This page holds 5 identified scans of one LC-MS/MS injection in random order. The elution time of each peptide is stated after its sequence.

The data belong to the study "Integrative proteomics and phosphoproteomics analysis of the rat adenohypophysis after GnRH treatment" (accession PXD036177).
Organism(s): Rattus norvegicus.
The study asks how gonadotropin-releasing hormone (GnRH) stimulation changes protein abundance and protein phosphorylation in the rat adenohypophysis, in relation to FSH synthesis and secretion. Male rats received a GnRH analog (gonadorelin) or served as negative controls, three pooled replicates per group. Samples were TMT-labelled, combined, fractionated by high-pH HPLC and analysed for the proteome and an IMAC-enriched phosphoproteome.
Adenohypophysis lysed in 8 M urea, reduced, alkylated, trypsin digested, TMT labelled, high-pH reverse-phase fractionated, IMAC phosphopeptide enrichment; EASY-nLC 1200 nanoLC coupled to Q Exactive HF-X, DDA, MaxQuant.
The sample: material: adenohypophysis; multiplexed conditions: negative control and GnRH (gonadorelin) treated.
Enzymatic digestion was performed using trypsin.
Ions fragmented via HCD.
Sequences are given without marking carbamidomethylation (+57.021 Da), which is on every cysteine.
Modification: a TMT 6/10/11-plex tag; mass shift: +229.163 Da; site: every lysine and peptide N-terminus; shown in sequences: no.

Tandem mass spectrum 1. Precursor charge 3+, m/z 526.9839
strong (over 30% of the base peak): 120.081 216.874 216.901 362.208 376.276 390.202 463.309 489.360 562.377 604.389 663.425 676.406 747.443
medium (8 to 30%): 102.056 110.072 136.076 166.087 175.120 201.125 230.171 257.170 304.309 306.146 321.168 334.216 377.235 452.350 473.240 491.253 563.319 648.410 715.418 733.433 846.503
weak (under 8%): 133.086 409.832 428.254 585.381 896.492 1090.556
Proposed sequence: FWLAVEDLK (99%)
Peaks accounted for:
mz,ion
102.056,immonium E
120.081,immonium F
230.171,cleaved tag
376.276,y1
377.235,b1
489.360,y2
563.319,b2
604.389,y3
648.410,a3
676.406,b3
715.418,y4-H2O
733.433,y4
747.443,b4
846.503,b5
1090.556,b7
Recorded at 53.3 min

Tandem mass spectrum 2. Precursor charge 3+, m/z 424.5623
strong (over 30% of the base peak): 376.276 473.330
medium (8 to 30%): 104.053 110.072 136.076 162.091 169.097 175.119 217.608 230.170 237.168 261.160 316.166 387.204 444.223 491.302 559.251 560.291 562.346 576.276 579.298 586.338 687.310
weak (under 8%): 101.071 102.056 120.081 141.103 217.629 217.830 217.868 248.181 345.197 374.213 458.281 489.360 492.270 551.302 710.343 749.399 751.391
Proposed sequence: DFSMADK (99%)
Peaks accounted for:
mz,ion
104.053,immonium M
120.081,immonium F
230.170,cleaved tag
345.197,b1
376.276,y1
491.302,y2
492.270,b2
551.302,a3
562.346,y3
579.298,b3
710.343,b4
Recorded at 31.5 min

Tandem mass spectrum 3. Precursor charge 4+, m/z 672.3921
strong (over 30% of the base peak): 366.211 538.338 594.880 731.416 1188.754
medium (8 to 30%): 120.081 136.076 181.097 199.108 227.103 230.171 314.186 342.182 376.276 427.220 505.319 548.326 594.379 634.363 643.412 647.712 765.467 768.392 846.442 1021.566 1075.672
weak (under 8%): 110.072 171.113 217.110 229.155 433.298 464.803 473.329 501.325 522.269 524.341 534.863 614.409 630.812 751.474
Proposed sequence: KANVGFLPPFPTLDPEEK (99%)
Peaks accounted for:
mz,ion
120.081,immonium F
171.113,internal PT-CO
181.097,internal PT-H2O
199.108,internal PT
227.103,internal PE
230.171,cleaved tag
342.182,internal PPF
366.211,y4 2+
376.276,y1
427.220,internal PTLD
464.803,b5 2+
505.319,y2
538.338,b6 2+
594.880,b7 2+
634.363,y3
643.412,b8 2+
731.416,y4
765.467,b10 2+
846.442,y5
1075.672,b6
1188.754,b7
Recorded at 49.3 min

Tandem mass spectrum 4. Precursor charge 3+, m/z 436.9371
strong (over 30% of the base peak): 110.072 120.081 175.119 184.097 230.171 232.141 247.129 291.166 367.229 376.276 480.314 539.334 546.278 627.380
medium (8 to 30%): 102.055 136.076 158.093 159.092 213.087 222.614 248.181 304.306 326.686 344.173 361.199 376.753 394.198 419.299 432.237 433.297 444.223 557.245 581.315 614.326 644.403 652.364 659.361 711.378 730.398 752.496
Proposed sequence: RVIPGLPDGR (99%)
Peaks accounted for:
mz,ion
158.093,y1-NH3
175.119,y1
222.614,y4 2+
230.171,cleaved tag
232.141,y2
376.753,b5 2+
433.297,b6 2+
444.223,y4
539.334,b8 2+
614.326,y6
711.378,y7
752.496,b5
Probable second peptide in the scan: HVDALNAWR [z=3] - y2 361.199, y3 432.237, y4 546.278, b4 652.364, y5 659.361, y6 730.398
Recorded at 28.6 min

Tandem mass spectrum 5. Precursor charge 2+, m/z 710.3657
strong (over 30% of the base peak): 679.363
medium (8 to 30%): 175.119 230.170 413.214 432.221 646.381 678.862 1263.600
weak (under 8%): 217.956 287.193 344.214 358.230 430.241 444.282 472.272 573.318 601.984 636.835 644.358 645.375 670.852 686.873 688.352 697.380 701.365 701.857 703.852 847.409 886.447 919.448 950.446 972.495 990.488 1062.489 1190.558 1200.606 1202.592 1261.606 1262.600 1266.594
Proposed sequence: GASQAGMSAPGTR (99%)
Peaks accounted for:
mz,ion
175.119,y1
230.170,cleaved tag
287.193,b1
358.230,b2
413.214,y4-NH3
430.241,y4
573.318,b4
644.358,b5
701.857,precursor-NH3 2+
847.409,y9
919.448,b8
990.488,b9
1062.489,y11
Recorded at 14.2 min